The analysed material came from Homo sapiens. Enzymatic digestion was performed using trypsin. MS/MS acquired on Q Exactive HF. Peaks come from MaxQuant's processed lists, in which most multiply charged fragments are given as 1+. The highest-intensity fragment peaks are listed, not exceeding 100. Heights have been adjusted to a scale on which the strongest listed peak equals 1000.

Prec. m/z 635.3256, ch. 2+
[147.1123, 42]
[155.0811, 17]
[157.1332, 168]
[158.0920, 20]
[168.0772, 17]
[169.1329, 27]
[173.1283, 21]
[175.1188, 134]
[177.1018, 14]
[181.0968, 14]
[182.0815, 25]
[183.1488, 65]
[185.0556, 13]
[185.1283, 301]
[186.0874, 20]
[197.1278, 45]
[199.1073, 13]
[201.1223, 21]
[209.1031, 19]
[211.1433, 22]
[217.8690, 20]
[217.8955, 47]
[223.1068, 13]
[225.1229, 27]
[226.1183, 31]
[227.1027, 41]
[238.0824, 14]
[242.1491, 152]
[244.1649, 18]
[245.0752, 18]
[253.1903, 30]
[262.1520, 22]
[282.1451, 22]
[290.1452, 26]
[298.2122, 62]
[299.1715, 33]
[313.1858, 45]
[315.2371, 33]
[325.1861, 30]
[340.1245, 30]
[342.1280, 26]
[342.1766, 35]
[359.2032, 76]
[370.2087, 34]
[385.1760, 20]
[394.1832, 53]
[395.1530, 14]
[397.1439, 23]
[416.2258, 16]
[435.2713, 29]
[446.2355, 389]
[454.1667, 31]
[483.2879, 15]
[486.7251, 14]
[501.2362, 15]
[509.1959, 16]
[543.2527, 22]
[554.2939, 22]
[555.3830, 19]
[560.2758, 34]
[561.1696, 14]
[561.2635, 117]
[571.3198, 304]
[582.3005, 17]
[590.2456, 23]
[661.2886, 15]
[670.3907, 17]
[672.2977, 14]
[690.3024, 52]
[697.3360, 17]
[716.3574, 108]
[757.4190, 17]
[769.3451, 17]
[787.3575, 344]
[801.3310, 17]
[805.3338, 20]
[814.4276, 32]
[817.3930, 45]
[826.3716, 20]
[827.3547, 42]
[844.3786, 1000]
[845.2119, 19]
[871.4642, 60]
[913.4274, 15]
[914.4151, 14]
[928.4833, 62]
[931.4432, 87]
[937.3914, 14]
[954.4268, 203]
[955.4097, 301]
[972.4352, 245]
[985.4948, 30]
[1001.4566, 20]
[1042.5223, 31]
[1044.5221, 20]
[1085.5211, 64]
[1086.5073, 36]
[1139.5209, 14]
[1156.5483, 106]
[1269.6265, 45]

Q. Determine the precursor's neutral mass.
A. 1268.637 Da, calculated as (m/z − 1.00728) × 2.

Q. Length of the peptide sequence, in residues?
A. 12 residues in total.

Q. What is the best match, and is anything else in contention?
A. LAIQGPEDSPSR, probability 0.99

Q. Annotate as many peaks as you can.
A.
ion	m/z
y8	844.3786
y4	446.2355
y7	787.3575
b2	185.1283
y9-NH3	955.4097
y9	972.4352
y9-H2O	954.4268
a2	157.1332
internal-IQ	242.1491
y1	175.1188
y5	561.2635
y11	1156.5483
y3	359.2032
y10	1085.5211
b3	298.2122
y7(2+)	394.1832
y6	690.3024
internal-AIQ	313.1858
y8-NH3	827.3547
internal-PE	227.1027
y3-NH3	342.1766
internal-AIQG	370.2087
internal-IQG	299.1715
internal-PED	342.1280
y2	262.1520
y5-H2O	543.2527
y7-H2O(2+)	385.1760
internal-QG	186.0874
y1-NH3	158.0920
y8-H2O	826.3716
internal-ED	245.0752
y7-H2O	769.3451
internal-GP	155.0811
b5	483.2879
y6-H2O	672.2977
y9(2+)	486.7251
internal-PE-CO	199.1073

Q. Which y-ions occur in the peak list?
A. y1, y2, y3, y4, y5, y6, y7, y8, y9, y10 and y11.

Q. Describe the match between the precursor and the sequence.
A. A theoretical m/z of 635.3253 puts the error at +0.4 ppm.

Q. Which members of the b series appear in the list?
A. b2, b3 and b5.

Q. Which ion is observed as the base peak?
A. The ion observed at m/z 844.3786 is y8. It represents the last 8 residues (GPEDSPSR), charge 1+.